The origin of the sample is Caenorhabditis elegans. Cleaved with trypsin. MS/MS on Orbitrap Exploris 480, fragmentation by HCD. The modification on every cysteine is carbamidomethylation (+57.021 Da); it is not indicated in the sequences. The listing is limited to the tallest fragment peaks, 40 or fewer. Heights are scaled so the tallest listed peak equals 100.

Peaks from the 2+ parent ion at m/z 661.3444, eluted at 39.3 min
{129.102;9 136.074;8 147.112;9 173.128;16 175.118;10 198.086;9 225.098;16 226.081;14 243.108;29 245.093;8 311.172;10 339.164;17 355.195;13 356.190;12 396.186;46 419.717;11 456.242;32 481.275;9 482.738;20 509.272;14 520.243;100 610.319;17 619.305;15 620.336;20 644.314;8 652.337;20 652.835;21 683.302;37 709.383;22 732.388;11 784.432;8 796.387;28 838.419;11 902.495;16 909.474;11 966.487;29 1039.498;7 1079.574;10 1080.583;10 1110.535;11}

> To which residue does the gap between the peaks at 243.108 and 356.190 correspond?
They sit 113.082 apart, and that matches leucine or isoleucine (L/I) (residue mass 113.084).

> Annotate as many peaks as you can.
m/z 147.112: y1
m/z 520.243: y4
m/z 683.302: y5
m/z 796.387: y6
m/z 909.474: y7
m/z 966.487: y8
m/z 1079.574: y9
m/z 243.108: b2
m/z 356.190: b3
m/z 129.102: y1-H2O
m/z 456.242: y4-CH4SO
m/z 619.305: y5-CH4SO
m/z 732.388: y6-CH4SO
m/z 902.495: y8-CH4SO
m/z 225.098: b2-H2O
m/z 226.081: b2-NH3
m/z 339.164: b3-NH3
m/z 396.186: b4-NH3
m/z 509.272: b5-NH3
m/z 784.432: b7-H2O
m/z 652.337: parent-H2O 2+
m/z 652.835: parent-NH3 2+
m/z 245.093: internal-PM[Oxidation]
m/z 136.074: Y immonium
m/z 1080.583: y9 isotope

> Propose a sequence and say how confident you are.
QNLGLLYPM[Oxidation]EK
Conf.: secure, 99%

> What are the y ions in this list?
y1, y4, y5, y6, y7, y8 and y9.

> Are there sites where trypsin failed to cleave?
No missed sites.

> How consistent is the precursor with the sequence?
The m/z calculates to 661.3447, so the error is -0.4 ppm.

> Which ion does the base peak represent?
m/z 520.243 = y4; the last 4 residues (PMEK), charge 1+.